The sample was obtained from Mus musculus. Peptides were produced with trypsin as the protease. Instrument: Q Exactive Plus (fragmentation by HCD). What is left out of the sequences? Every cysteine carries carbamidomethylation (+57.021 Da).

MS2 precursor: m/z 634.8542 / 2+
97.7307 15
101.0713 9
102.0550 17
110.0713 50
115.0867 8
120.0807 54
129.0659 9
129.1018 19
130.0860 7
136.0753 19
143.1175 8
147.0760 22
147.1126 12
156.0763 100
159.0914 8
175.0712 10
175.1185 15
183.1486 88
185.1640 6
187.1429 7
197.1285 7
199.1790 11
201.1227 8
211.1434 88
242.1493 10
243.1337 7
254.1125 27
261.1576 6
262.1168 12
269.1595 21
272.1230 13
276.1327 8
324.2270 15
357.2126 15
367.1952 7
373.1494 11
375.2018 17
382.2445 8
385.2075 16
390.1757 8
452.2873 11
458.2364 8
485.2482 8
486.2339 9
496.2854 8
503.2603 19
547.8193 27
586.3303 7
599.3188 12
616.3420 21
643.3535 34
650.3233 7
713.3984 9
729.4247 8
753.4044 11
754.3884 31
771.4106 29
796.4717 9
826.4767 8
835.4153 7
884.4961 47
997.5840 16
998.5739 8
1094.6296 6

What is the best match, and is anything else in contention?
SSPLIQFNLLH
Probability: 99%
Competing matches: none close

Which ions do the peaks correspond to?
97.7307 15 ?
101.0713 9 imm Q
102.0550 17 ?
110.0713 50 imm H
115.0867 8 ?
120.0807 54 imm F
129.0659 9 ?
129.1018 19 ?
130.0860 7 ?
136.0753 19 ?
143.1175 8 ?
147.0760 22 a2
147.1126 12 ?
156.0763 100 y1
159.0914 8 ?
175.0712 10 b2
175.1185 15 ?
183.1486 88 int. PL-CO
185.1640 6 ?
187.1429 7 ?
197.1285 7 ?
199.1790 11 ?
201.1227 8 ?
211.1434 88 int. PL
242.1493 10 int. IQ
243.1337 7 ?
254.1125 27 b3-H2O
261.1576 6 ?
262.1168 12 int. FN
269.1595 21 y2
272.1230 13 b3
276.1327 8 int. QF
324.2270 15 int. PLI
357.2126 15 a4
367.1952 7 b4-H2O
373.1494 11 ?
375.2018 17 int. FNL
382.2445 8 y3
385.2075 16 b4
390.1757 8 int. QFN
452.2873 11 int. PLIQ
458.2364 8 ?
485.2482 8 ?
486.2339 9 ?
496.2854 8 y4
503.2603 19 int. IQFN
547.8193 27 y9++
586.3303 7 ?
599.3188 12 ?
616.3420 21 ?
643.3535 34 y5
650.3233 7 ?
713.3984 9 int. PLIQFN
729.4247 8 ?
753.4044 11 ?
754.3884 31 y6-NH3
771.4106 29 y6
796.4717 9 ?
826.4767 8 ?
835.4153 7 ?
884.4961 47 y7
997.5840 16 y8
998.5739 8 ?
1094.6296 6 y9

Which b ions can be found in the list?
b2, b3 and b4.

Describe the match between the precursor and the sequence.
We calculate m/z 634.8535, so the error is +1.1 ppm.

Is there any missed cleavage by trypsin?
No missed sites.

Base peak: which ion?
At m/z 156.0763: y1, corresponding to the last residue (H), charge 1+.